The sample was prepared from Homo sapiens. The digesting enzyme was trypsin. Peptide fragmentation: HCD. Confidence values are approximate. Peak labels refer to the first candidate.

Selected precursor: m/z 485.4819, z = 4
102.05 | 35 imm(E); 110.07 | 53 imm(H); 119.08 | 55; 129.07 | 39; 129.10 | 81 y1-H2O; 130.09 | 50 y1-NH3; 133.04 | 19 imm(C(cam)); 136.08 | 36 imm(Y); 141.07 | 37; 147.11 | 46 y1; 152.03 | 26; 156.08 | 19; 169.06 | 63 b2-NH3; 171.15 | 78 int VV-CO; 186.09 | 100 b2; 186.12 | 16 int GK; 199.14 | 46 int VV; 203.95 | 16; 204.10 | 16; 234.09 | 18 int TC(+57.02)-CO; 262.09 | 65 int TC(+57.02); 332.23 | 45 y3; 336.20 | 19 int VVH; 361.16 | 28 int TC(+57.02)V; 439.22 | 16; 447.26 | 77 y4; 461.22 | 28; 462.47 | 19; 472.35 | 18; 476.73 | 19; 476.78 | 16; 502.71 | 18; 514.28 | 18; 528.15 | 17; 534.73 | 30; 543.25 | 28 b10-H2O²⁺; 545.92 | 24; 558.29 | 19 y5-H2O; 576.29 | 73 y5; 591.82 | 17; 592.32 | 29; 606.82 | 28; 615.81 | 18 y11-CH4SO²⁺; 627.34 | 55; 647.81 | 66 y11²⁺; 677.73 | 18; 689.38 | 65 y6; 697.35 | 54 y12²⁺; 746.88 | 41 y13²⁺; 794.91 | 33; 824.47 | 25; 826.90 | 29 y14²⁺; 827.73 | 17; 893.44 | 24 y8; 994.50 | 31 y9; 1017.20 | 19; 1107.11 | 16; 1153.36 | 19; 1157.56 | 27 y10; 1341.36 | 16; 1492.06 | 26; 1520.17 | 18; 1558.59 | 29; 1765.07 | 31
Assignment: GQTC(+57.02)VVHYTGM(+15.99)LEDGKK
Est. probability: 99%
Next best: none close
Elemental formula: C81H131N23O28S2
Monoisotopic mass: 1937.8975 Da
Cleavages seen: 13 of 16
Protein match: Peptidyl-prolyl cis-trans isomerase FKBP1A (FKBP1A, P62942)
Protein positions: 20-36
Taxon: Homo sapiens
Neutral mass: 1937.898 Da